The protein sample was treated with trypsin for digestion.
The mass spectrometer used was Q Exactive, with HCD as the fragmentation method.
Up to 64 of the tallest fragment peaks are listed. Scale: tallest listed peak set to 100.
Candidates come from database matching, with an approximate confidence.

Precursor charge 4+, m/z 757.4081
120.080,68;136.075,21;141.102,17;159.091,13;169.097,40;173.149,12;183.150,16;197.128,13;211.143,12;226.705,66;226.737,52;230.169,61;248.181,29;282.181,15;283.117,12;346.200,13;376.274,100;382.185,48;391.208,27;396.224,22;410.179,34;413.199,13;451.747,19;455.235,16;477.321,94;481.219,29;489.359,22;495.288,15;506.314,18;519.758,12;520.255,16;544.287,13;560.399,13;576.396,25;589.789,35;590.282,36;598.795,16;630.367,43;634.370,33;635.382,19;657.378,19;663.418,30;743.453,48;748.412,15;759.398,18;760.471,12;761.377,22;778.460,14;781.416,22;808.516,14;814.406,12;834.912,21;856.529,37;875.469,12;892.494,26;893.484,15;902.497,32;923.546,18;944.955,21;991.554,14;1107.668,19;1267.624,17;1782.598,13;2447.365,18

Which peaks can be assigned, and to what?
y1 (376.274), y2 (477.321), y3 (576.396), y4 (663.418), y5 (778.460), y6 (892.494), y7 (991.554), b2 (506.314), b3 (634.370), b4 (781.416), b9 (1267.624), y6-NH3 (875.469), y8-H2O²⁺ (544.287), PAI internal (282.181), PAIN internal (396.224), PAINV internal (495.288), immonium F (120.080), immonium Y (136.075), intact tag (230.169), b3 isotope (635.382), y6 isotope (893.484)

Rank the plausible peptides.
(tmt)-LYQM(ox)QETGALLFPAINVNDSVTK(tmt), probability 99%

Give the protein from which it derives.
Adenosylhomocysteinase 2 (SAHH2, Q9LK36), residues 213 to 235.